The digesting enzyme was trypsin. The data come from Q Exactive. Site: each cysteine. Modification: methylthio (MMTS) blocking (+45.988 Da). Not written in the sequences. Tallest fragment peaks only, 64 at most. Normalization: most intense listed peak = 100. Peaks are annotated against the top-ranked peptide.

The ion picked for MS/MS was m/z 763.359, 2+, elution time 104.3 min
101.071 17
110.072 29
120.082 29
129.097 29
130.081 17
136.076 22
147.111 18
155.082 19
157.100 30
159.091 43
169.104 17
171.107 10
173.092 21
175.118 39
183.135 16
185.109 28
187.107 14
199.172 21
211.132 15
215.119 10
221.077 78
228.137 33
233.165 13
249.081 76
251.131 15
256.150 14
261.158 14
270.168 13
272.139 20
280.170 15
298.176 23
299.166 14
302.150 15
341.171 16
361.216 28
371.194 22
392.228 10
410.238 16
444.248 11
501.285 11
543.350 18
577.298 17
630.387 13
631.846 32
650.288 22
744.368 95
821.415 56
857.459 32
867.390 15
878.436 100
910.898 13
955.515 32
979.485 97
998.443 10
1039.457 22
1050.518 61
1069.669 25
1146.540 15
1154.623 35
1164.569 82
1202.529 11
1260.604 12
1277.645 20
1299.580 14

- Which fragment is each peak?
  878.436 y8
979.485 y9
1164.569 y11
221.077 a2
1050.518 y10
821.415 y7
175.118 y1
120.082 immonium F
361.216 y3
1277.645 y12
577.298 y5
302.150 GPF internal
1146.540 y11-H2O
1260.604 y12-NH3

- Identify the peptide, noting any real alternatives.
  CVINATGPFTDSVR (near certain, 99%)

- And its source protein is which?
  Glycerol-3-phosphate dehydrogenase (GPD2, F1NCA2), residues 285 to 298.

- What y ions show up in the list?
  y1, y3, y5, y7, y8, y9, y10, y11 and y12.